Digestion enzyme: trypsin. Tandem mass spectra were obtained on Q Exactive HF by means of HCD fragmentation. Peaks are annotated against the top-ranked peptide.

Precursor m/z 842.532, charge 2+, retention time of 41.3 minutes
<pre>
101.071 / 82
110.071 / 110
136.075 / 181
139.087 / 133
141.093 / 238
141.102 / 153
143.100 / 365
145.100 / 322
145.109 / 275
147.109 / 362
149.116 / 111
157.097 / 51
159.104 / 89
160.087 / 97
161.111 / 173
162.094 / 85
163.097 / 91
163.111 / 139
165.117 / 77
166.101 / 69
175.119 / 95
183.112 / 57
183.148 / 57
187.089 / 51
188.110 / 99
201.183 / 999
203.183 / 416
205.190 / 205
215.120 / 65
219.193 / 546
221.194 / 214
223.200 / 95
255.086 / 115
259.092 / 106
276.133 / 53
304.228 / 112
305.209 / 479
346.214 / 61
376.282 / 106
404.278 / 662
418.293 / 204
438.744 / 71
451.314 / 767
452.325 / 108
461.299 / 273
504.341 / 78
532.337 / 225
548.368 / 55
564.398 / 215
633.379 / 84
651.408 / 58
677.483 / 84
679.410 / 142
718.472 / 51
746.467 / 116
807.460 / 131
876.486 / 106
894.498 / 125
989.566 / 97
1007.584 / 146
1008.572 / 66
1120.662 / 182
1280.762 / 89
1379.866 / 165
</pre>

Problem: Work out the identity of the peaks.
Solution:
y1: 451.314
b1: 404.278
whole tag: 305.209
b2: 461.299
b3: 532.337
y2: 564.398
b8: 1120.662
b7: 1007.584
b4: 679.410
b5: 807.460
b6: 894.498
a1: 376.282
b6-H2O: 876.486
b7-H2O: 989.566
y9: 1280.762
y3: 677.483
imm. Q: 101.071
a3: 504.341
a4: 651.408
GAF internal: 276.133

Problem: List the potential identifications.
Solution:
1) (+304.21)-VGAFQSLLLK(+304.21) - high

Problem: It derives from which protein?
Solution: 9,9'-di-cis-zeta-carotene desaturase (crtQ, B0JY94), residues 71 to 80.